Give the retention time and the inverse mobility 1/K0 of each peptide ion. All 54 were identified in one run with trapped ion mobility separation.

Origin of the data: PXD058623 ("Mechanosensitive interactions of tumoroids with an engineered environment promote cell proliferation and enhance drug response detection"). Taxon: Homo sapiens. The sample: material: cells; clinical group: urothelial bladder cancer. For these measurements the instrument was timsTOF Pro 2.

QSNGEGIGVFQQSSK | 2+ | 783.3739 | 19.6 min | 0.981
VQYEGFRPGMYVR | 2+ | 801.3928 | 24.3 min | 1.031
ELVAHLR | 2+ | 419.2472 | 12.4 min | 0.757
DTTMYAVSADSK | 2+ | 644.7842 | 15.7 min | 0.897
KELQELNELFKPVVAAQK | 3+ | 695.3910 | 31.4 min | 0.904
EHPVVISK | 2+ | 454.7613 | 8.1 min | 0.782
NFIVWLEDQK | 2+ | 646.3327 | 38.2 min | 0.914
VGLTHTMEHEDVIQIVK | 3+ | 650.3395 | 24.7 min | 0.905
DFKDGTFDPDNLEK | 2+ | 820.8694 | 25.8 min | 1.025
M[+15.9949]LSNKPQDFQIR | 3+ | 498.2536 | 16.5 min | 0.814
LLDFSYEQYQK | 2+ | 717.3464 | 29.9 min | 0.979
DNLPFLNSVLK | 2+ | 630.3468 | 39.4 min | 0.875
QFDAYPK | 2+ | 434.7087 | 13.9 min | 0.770
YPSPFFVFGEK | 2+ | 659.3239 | 38.6 min | 0.894
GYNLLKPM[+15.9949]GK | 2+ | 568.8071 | 15.4 min | 0.866
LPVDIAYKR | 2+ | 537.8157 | 15.8 min | 0.859
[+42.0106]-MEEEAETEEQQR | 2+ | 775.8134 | 17.3 min | 0.988
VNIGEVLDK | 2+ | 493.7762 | 25.8 min | 0.788
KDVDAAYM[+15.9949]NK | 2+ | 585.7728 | 6.6 min | 0.846
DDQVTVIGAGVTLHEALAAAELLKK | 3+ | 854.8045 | 41.7 min | 1.090
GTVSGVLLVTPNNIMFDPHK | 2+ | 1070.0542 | 36.1 min | 1.221
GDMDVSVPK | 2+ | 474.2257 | 16.2 min | 0.782
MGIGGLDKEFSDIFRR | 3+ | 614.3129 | 35.8 min | 0.849
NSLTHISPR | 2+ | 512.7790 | 11.0 min | 0.826
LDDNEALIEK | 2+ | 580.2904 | 17.3 min | 0.852
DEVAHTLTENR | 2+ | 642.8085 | 11.1 min | 0.889
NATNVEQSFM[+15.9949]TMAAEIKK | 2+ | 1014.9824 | 29.1 min | 1.187
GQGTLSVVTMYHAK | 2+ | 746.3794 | 22.1 min | 1.027
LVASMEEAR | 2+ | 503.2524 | 13.4 min | 0.801
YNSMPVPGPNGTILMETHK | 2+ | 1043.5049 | 28.7 min | 1.148
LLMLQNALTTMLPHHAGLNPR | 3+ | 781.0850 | 37.3 min | 0.955
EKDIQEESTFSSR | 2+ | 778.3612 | 11.3 min | 0.964
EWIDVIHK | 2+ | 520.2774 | 25.1 min | 0.807
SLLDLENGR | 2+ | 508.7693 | 26.7 min | 0.796
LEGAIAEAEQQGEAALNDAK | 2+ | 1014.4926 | 31.4 min | 1.124
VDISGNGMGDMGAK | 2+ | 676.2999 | 18.3 min | 0.920
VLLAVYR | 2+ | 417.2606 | 25.7 min | 0.765
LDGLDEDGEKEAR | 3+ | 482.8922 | 11.4 min | 0.767
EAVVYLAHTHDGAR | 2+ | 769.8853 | 12.7 min | 1.019
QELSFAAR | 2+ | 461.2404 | 17.9 min | 0.792
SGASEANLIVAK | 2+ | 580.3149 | 17.9 min | 0.851
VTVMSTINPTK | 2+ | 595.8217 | 20.5 min | 0.867
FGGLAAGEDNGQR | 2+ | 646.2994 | 14.5 min | 0.890
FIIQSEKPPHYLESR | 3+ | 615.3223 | 20.6 min | 0.887
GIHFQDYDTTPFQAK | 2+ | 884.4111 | 26.8 min | 1.080
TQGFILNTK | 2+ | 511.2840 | 22.0 min | 0.824
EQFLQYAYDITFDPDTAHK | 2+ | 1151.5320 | 38.1 min | 1.234
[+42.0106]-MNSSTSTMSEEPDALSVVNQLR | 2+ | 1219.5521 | 39.2 min | 1.235
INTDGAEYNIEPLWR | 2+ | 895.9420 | 33.9 min | 1.062
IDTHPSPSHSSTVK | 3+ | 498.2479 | 6.3 min | 0.765
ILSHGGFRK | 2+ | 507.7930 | 7.3 min | 0.826
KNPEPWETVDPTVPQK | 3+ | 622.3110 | 22.9 min | 0.892
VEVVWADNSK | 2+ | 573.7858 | 21.3 min | 0.867
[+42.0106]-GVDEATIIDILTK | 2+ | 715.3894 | 39.2 min | 0.965